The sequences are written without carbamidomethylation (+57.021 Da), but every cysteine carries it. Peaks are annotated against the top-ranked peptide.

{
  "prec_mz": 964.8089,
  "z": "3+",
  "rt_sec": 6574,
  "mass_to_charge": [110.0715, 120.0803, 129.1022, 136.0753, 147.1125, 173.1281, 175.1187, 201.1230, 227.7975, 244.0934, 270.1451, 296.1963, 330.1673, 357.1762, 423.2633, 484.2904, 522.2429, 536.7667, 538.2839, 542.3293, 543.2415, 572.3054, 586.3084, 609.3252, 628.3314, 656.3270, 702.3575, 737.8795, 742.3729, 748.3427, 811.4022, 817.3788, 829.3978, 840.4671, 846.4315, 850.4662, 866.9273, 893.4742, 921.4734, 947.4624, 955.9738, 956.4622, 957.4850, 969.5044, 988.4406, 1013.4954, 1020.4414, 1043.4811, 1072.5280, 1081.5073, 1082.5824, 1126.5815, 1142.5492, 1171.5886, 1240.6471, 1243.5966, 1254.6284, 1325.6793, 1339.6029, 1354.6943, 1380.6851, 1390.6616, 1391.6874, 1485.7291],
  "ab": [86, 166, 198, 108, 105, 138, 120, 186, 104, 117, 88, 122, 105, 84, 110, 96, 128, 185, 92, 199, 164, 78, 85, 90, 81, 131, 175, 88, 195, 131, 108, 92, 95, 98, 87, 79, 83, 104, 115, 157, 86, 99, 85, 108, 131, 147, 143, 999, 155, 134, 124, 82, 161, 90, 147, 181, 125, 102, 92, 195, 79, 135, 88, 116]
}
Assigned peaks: {"y1": 147.1125, "y5": 542.3293, "y6": 702.3575, "y7": 817.3788, "y9": 1043.4811, "y9++": 522.2429, "y10": 1142.5492, "y11": 1243.5966, "y12": 1390.6616, "b6": 742.3729, "b7": 829.3978, "b9": 1072.5280, "b9++": 536.7667, "b10": 1171.5886, "b10++": 586.3084, "y1-H2O": 129.1022, "b7-H2O": 811.4022, "b13-NH3": 1485.7291, "b15-H2O++": 866.9273, "Imm-F": 120.0803}
Hits:
* VLREEDSKDVMSLFTVPEDCPIGQK | 99%
Calculated monoisotopic mass: 2891.4045 Da | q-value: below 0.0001 | Measured neutral mass: 2891.405 Da | Residues the ladder does not order: V1-D6, K8-D9, M11-L13, P17-E18, P21-Q24
Likely interfering peptide: ISIEMNGTLEDQLSHLK (2+), giving b2 201.1230, y4 484.2904, y8 969.5044, y9 1082.5824, y11 1240.6471, y12 1354.6943

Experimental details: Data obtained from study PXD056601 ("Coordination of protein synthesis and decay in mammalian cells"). The sample derives from Mus musculus. Proteins were cut into peptides with trypsin. These are HCD spectra acquired on Orbitrap Exploris 480.